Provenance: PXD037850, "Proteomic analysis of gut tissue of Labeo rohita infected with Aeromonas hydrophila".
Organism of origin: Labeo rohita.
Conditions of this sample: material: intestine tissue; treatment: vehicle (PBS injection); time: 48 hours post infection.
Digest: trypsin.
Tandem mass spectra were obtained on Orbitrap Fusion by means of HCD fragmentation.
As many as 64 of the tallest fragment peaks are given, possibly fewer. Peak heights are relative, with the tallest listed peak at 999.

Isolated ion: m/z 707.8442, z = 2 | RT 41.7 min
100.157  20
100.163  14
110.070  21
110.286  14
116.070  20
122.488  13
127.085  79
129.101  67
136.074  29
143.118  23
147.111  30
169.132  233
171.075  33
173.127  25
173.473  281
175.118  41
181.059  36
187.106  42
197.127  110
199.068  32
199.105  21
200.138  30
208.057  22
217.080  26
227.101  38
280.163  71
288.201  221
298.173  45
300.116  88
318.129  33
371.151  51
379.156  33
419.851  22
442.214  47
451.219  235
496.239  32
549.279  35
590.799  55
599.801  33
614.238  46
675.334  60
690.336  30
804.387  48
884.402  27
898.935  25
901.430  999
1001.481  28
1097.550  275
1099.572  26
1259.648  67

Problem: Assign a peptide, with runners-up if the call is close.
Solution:
1. ESTPVPETNGDIR | very strong, 99%

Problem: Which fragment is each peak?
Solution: 169.132 = int(PV-CO), 175.118 = y1, 197.127 = int(PV), 199.068 = b2-H2O, 199.105 = int(TP), 217.080 = b2, 227.101 = int(PE), 280.163 = int(TPV-H2O), 288.201 = y2, 298.173 = int(TPV), 300.116 = b3-H2O, 318.129 = b3, 442.214 = y8-H2O^2, 451.219 = y8^2, 496.239 = b5-H2O, 549.279 = y10^2, 590.799 = y11-H2O^2, 599.801 = y11^2, 614.238 = int(PETNGD), 675.334 = y6, 884.402 = y8-NH3, 901.430 = y8, 1097.550 = y10

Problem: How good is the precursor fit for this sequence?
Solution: With a calculated m/z of 707.8441, the error comes to +0.2 ppm.